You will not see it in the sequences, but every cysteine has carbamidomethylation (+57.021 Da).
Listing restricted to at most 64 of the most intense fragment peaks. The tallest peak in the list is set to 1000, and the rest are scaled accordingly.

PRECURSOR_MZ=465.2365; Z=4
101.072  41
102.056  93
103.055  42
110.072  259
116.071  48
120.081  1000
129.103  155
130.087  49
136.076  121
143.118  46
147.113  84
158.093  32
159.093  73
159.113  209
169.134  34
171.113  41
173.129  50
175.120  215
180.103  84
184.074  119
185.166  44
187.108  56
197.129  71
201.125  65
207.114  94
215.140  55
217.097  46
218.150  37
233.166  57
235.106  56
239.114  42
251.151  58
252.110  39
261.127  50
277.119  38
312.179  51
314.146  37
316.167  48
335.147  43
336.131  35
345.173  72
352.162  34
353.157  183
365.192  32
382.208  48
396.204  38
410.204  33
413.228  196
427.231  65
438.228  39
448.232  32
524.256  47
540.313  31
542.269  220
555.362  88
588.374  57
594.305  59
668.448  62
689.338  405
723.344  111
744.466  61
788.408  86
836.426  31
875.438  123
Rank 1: TNHIQELFSVFETHR [confident, 99%]
PTMs: none; Monoisotopic mass: 1856.9169 Da; Error: -0.0 ppm; Bond coverage: 11 of 14; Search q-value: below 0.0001; Species: Neurospora crassa; Order not shown by the fragments: T1-H3, I4-Q5
Matched peaks: Imm-Q = 101.07, Imm-E = 102.06, Imm-H = 110.07, Imm-F = 120.08, y_1-NH3 = 158.09, int(SV-CO) = 159.11, y_1 = 175.12, int(SV) = 187.11, y_3 2+ = 207.11, int(FS-H2O) = 217.10, int(FS) = 235.11, int(TH) = 239.11, int(HI) = 251.15, int(NH) = 252.11, int(FE) = 277.12, y_2 = 312.18, b_3-H2O = 335.15, b_3-NH3 = 336.13, y_5 2+ = 345.17, b_3 = 353.16, int(NHI) = 365.19, y_3-NH3 = 396.20, b_7-NH3 2+ = 410.20, y_3 = 413.23, y_7 2+ = 438.23, b_4-H2O = 448.23, y_4-H2O = 524.26, y_4 = 542.27, b_5 = 594.31, y_5 = 689.34, b_6 = 723.34, y_6 = 788.41, b_7 = 836.43, y_7 = 875.44

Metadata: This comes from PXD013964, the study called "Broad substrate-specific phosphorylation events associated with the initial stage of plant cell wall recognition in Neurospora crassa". The sample under study is from Neurospora crassa. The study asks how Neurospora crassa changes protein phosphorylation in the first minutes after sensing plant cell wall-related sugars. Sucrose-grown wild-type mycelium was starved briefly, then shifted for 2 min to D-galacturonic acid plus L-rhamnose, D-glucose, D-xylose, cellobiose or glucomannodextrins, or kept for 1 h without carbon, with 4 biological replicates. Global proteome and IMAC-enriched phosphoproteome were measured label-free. Recorded for this sample: strain: FGSC 2489; genotype: wild type; medium: Vogel's salts, pre-grown on 2% sucrose; treatment: cellobiose; dose: 0.5%; time: 2 minute. Digestion enzyme: trypsin. Instrument for these spectra: Q Exactive.